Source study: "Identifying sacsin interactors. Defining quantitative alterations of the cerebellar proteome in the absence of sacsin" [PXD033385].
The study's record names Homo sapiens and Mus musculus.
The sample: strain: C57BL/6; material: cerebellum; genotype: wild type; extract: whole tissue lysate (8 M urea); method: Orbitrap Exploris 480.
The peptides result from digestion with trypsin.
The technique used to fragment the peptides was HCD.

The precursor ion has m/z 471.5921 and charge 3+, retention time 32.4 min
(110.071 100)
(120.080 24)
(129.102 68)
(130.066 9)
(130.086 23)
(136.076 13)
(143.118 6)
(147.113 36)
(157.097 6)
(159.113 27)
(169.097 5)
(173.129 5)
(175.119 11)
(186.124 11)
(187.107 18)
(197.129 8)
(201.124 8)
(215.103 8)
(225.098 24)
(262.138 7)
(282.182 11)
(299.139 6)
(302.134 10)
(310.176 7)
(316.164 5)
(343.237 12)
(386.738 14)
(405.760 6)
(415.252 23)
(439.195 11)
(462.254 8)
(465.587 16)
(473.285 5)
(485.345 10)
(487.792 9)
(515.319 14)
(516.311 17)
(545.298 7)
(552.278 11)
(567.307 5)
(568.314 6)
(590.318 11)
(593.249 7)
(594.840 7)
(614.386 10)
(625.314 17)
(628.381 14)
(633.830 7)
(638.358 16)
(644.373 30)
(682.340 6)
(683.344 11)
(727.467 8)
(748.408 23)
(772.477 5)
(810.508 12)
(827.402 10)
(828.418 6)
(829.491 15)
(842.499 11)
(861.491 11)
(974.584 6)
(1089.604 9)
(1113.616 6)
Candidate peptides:
1. HSVDLIGRPFGSK, confident
PTMs: none | Theoretical neutral mass: 1411.7572 Da | Precursor error: -1.9 ppm | Explained intensity: 57% | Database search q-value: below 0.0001 | Neutral mass: 1411.754 Da | Order not shown by the fragments: G7-G11
Marked peaks:
110.071  immonium H
120.080  immonium F
129.102  y1-H2O
130.086  y1-NH3
147.113  y1
159.113  internal SV-CO
169.097  internal SV-H2O
187.107  internal SV
215.103  internal VD
225.098  b2
302.134  internal SVD
439.195  b4
465.587  precursor-H2O^3+
487.792  y9^2+
545.298  y10^2+
552.278  b5
590.318  b11^2+
594.840  y11^2+
625.314  b12-NH3^2+
633.830  b12^2+
638.358  y12^2+
748.408  y7
861.491  y8
974.584  y9
1089.604  y10